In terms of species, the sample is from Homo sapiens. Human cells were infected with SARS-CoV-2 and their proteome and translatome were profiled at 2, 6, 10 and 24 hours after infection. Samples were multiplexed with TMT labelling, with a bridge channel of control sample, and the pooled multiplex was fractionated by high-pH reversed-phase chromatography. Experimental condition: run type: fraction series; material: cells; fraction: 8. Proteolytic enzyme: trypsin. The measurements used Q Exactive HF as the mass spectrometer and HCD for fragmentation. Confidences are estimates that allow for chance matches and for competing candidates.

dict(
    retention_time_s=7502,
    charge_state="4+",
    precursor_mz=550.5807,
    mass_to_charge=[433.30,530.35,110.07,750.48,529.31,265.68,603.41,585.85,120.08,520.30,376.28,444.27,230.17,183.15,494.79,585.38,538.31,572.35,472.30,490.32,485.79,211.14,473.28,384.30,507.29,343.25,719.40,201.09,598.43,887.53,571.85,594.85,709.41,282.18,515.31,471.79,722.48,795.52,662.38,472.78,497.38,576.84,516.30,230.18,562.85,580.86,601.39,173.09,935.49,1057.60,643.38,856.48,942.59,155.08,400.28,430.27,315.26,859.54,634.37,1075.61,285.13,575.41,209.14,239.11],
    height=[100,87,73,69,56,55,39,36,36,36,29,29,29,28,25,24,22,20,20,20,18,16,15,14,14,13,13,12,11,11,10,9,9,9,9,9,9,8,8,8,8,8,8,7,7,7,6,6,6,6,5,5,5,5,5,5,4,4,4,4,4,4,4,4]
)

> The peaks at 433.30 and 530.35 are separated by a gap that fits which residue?
The residue mass of proline (P) is 97.05, which matches the gap of 97.05.

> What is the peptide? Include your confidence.
[TMT6plex]-LFLFHTSLPIAEAPGK[TMT6plex]
Assignment confidence: 99%

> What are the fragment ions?
433.30 (y2); 530.35 (y3); 110.07 (H immonium); 750.48 (b4); 529.31 (b7-H2O++); 265.68 (y3++); 603.41 (b3); 585.85 (b8-H2O++); 120.08 (F immonium); 376.28 (y1); 444.27 (b5++); 230.17 (cleaved tag); 183.15 (int(LP-CO)); 494.79 (b6++); 538.31 (b7++); 490.32 (b2); 485.79 (b6-H2O++); 211.14 (int(LP)); 343.25 (b1); 201.09 (int(AE)); 887.53 (b5); 594.85 (b8++); 282.18 (int(PIA)); 722.48 (a4); 562.85 (y9++); 601.39 (y4); 173.09 (int(AE-CO)); 1057.60 (b7-H2O); 643.38 (b9++); 155.08 (int(PG)); 315.26 (a1); 859.54 (a5); 634.37 (b9-H2O++); 1075.61 (b7); 285.13 (int(FH)); 575.41 (a3); 239.11 (int(HT))